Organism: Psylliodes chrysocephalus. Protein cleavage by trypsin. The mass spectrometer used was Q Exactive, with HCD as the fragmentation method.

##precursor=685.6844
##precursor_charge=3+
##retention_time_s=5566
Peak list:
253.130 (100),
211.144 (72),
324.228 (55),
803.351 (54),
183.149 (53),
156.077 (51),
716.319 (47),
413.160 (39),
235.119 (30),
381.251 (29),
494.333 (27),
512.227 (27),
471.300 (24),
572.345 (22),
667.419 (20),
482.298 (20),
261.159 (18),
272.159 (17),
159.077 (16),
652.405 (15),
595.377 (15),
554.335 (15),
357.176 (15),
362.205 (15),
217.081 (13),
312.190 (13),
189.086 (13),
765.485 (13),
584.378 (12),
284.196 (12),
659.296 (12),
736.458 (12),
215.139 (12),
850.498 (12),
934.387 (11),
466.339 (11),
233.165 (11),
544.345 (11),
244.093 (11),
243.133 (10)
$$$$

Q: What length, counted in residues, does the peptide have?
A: 19 residues.

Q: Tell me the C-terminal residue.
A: Histidine [H].

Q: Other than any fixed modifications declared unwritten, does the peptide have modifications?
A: Yes, as follows: carbamidomethylation on C17.

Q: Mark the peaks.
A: y1 +H (156.077) | y2 +P (253.130) | y3 +C(+57.02) (413.160) | y4 +V (512.227) | y5 +F (659.296) | y6 +G (716.319) | y7 +S (803.351) | y8 +M (934.387) | b2 +TG (159.077) | b3 +I (272.159) | b5 +PI (482.298) | b6 +I (595.377) | b7 +G (652.405) | b8 +I (765.485) | y2-H2O (235.119) | int IP-CO (183.149) | int IP (211.144) | int IE-CO (215.139) | int IE (243.133) | int EN (244.093) | int IIG (284.196) | int IPI (324.228) | int IEN (357.176) | int GIPI (381.251) | int PIIGI (494.333)

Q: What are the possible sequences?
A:
- TGIPIIGIIENMSGFVC(+57.02)PH	99%

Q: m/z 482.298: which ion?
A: Assignment for m/z 482.298: b5, i.e. the first 5 residues (TGIPI), charge 1+.